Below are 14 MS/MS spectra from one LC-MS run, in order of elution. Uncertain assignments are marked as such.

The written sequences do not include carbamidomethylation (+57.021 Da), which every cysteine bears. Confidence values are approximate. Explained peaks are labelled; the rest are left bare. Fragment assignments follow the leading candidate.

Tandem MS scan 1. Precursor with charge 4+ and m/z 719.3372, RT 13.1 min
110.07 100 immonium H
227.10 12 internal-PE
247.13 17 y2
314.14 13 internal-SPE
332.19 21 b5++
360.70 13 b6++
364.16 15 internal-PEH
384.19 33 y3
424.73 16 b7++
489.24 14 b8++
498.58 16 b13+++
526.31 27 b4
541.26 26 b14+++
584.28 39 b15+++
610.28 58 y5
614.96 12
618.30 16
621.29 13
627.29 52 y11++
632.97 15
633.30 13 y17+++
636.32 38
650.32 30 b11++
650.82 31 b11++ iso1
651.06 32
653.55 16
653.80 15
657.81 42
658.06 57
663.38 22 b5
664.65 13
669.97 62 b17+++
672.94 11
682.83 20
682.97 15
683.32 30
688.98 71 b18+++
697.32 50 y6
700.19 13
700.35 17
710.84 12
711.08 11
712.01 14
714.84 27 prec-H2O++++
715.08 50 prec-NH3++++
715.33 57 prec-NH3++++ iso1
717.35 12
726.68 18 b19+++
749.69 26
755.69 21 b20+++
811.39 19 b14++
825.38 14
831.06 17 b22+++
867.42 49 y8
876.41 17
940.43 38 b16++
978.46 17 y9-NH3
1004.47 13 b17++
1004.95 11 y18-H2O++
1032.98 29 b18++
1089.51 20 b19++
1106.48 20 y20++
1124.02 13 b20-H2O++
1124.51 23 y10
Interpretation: RQQLHGQEQGHHGQEEQGLSPEHVE, probability 99%

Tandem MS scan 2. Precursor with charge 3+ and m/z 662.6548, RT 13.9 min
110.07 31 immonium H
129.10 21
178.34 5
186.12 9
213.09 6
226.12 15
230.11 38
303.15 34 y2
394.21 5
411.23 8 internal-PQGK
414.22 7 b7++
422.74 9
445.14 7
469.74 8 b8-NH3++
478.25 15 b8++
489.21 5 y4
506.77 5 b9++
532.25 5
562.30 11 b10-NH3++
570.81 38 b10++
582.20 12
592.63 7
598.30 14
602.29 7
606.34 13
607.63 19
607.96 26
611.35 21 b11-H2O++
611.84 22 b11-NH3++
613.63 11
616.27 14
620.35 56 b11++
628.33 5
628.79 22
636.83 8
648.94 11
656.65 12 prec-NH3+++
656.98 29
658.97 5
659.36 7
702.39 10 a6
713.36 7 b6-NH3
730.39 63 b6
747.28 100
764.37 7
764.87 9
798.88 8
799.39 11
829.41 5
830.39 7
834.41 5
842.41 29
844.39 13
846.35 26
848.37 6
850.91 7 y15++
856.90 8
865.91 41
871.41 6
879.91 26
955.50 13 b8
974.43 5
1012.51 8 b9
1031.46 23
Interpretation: RQKTSEPQGKVPCGEHF with an M+1 precursor, probability 90%

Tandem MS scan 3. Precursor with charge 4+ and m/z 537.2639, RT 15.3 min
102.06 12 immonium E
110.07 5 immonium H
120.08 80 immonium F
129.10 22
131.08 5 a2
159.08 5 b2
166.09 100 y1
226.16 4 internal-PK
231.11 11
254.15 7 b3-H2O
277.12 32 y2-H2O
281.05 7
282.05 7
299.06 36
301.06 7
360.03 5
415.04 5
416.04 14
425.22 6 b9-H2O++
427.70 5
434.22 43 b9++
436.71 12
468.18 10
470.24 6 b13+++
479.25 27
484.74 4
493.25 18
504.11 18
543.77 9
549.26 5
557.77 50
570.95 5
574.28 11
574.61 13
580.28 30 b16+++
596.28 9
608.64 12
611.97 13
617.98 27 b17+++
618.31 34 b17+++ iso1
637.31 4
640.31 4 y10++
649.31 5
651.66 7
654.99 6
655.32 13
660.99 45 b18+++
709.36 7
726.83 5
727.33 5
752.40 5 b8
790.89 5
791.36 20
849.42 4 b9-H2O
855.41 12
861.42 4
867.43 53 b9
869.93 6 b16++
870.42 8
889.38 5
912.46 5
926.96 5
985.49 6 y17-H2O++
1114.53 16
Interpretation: ASLKAGSHDPKCRN(deam)QSLEF, probability 70%; else ASLKAGSHDPKCRNQ(deam)SLEF, probability 15%

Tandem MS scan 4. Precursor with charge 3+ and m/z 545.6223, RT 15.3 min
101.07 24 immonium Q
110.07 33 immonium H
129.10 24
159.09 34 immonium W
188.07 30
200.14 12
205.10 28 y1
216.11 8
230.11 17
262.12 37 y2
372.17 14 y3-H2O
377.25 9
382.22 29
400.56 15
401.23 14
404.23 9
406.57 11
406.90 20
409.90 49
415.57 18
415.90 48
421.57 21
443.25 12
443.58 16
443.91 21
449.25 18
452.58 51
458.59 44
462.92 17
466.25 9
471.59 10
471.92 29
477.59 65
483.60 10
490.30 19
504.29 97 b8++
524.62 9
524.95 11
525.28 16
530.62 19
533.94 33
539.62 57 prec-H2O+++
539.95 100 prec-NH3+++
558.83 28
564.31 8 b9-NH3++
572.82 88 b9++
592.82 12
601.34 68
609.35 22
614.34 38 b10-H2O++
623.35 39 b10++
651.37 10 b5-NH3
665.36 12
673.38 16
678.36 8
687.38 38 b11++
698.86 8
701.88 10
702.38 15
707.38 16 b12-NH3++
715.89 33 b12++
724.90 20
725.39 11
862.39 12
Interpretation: RIRQNLPEHTQGW, probability 90%

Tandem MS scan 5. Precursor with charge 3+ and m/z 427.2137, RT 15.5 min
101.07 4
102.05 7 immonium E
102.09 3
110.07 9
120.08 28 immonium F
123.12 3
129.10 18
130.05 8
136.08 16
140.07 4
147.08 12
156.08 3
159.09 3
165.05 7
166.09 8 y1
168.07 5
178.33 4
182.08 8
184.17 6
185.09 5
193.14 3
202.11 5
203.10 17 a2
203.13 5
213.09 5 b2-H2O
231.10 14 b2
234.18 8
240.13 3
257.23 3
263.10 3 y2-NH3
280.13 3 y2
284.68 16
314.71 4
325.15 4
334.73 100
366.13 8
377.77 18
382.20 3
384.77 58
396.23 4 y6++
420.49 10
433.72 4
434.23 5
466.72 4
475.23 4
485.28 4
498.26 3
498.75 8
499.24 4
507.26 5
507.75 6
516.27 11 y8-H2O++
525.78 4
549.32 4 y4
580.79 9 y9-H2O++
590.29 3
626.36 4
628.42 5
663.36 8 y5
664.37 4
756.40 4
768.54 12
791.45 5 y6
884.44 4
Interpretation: TEEEKNRLNF, probability 99%

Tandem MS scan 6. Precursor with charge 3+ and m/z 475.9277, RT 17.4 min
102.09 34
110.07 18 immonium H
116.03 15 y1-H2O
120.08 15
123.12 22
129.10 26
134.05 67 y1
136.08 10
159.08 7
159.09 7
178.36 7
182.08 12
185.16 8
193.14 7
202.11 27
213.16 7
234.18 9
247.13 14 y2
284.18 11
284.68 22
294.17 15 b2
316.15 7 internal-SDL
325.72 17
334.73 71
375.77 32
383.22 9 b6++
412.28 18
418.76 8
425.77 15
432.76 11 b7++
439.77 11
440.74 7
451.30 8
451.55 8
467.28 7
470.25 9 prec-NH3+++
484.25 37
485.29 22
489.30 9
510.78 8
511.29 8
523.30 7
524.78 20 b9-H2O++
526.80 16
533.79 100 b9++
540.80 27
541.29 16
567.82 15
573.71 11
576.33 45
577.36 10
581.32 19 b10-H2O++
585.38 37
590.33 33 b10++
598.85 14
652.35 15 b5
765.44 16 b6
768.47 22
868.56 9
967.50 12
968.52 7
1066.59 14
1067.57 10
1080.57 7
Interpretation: RHTKEIVSDLID, probability 99%

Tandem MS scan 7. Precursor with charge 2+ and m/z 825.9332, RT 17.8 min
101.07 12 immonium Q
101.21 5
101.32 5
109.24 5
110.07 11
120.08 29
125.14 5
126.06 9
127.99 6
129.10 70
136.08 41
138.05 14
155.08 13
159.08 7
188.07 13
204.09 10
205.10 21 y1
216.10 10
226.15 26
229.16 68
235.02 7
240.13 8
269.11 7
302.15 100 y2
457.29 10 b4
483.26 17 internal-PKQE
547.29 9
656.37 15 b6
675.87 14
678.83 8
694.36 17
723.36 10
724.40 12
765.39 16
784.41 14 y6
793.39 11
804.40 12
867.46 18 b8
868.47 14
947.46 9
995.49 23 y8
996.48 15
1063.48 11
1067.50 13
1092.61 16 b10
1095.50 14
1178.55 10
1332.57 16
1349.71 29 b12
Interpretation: KSQIQAPNPKQEPW, probability 90%

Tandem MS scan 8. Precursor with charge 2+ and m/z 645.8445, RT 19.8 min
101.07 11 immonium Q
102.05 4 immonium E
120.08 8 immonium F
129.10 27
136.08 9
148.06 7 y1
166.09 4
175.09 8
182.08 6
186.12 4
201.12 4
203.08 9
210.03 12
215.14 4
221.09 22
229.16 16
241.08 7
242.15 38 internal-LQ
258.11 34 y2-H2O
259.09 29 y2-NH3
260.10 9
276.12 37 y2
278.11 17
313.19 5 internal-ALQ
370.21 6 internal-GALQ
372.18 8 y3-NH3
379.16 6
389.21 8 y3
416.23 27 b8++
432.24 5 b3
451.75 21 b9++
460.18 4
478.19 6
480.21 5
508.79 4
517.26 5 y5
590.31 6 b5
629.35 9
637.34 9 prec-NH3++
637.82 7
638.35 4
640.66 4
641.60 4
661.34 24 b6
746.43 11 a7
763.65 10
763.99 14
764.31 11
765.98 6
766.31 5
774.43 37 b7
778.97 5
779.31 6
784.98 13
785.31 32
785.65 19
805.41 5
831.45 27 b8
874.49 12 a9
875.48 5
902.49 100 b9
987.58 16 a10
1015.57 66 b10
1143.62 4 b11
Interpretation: RFQSAAIGALQE, probability 99%

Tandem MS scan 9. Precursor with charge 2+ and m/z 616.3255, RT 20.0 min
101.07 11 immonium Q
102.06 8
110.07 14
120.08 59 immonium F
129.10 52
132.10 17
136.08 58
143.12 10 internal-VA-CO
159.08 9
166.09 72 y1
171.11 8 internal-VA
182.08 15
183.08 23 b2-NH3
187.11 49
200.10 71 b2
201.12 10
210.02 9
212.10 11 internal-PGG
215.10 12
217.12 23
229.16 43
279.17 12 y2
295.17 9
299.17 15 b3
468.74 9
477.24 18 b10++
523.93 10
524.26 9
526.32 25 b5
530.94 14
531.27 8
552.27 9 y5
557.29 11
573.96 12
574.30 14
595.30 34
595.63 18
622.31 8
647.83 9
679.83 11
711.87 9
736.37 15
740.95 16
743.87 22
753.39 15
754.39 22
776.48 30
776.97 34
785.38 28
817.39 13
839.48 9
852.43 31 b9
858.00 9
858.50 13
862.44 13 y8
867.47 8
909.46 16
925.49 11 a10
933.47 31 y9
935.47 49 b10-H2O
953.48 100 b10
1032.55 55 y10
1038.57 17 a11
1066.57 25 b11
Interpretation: AQVARPGGDTIF, probability 99%

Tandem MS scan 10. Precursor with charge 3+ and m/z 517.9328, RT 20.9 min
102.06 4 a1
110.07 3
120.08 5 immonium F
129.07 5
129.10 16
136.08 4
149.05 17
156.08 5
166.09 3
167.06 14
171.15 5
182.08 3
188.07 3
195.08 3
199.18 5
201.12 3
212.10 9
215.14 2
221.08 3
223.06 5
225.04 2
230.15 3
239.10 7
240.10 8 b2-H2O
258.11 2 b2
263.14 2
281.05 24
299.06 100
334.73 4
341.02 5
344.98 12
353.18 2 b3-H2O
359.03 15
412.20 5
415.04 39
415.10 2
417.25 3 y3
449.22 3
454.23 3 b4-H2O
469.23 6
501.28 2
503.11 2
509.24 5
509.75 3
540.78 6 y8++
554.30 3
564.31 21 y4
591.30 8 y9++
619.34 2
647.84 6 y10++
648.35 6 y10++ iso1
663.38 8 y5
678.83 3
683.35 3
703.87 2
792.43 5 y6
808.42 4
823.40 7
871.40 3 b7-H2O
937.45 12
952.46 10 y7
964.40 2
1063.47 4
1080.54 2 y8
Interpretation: EQLTKCEVFREL, probability 99%

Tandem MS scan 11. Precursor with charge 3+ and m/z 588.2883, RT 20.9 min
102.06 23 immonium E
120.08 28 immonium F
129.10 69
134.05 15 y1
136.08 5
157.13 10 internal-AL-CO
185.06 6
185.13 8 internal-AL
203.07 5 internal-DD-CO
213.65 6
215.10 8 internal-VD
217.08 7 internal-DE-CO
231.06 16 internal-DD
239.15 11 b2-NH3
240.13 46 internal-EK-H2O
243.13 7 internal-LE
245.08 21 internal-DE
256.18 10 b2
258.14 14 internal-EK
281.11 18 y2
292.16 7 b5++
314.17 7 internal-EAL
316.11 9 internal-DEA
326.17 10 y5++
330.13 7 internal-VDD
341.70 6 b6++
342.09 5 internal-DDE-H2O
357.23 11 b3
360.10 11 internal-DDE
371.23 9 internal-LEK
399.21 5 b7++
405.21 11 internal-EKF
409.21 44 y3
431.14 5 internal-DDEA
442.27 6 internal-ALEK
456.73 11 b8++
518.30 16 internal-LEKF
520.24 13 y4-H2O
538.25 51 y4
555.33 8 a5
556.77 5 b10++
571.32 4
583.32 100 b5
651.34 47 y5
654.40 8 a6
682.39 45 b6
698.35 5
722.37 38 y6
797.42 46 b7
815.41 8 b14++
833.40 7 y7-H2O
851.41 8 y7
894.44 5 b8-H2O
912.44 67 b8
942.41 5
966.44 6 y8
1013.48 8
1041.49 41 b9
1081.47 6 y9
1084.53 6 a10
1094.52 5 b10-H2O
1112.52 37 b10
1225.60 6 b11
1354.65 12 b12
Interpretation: VRTPEVDDEALEKFD, probability 99%

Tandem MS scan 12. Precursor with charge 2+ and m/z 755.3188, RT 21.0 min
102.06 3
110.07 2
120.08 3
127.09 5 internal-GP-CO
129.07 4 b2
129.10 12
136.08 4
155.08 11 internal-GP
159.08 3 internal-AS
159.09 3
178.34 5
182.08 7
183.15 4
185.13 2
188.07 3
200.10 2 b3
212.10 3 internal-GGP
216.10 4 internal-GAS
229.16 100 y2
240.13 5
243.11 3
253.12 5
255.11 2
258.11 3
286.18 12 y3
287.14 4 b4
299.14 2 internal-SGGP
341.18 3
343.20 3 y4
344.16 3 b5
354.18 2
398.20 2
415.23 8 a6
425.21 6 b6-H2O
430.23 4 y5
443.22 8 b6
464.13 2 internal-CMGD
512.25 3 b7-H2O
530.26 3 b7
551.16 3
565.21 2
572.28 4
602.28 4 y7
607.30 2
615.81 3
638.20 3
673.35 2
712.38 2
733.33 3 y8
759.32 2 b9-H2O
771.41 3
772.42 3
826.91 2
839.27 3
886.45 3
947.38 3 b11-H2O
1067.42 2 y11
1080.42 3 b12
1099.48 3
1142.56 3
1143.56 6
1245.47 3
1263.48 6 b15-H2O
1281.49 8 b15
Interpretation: AGASGVSSCMGDSGGPL, probability 99%

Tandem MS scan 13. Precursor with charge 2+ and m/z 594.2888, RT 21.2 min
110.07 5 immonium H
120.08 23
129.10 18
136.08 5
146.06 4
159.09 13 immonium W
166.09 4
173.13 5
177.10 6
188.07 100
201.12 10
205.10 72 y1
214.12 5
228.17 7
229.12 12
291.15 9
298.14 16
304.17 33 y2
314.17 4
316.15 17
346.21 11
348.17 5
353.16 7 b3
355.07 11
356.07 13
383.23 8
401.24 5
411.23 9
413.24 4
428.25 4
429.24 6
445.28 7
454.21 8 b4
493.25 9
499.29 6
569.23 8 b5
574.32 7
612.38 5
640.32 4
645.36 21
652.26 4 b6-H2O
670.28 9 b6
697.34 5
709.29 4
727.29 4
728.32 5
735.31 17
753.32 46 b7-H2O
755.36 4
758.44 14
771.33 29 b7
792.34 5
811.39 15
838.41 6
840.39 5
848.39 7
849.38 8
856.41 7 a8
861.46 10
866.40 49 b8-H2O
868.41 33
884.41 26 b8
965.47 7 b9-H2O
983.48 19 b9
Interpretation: NTHTDTTIVW, probability 99%

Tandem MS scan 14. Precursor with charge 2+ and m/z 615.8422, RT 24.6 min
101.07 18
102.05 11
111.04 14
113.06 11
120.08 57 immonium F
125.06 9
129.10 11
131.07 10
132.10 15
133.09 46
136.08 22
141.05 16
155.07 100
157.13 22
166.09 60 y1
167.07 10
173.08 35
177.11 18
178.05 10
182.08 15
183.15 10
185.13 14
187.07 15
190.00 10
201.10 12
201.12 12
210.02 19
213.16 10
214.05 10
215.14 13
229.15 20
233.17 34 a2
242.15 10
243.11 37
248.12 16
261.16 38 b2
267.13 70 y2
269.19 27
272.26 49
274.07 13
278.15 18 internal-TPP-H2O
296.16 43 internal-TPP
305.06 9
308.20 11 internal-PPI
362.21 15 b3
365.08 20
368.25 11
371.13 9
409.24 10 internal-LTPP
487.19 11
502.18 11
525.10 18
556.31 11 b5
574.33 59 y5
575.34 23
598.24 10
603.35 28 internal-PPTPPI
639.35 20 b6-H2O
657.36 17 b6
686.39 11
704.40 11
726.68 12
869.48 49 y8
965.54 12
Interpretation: FLTPPTPPITF, probability 99%

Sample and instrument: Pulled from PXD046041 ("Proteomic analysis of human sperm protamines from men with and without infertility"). Taxon: Homo sapiens. Conditions of this sample: material: sperm; extract: acid-extracted protamines, gel bands of protamine 1 and 2. Proteolysis: chymotrypsin. Run on Orbitrap Fusion Lumos.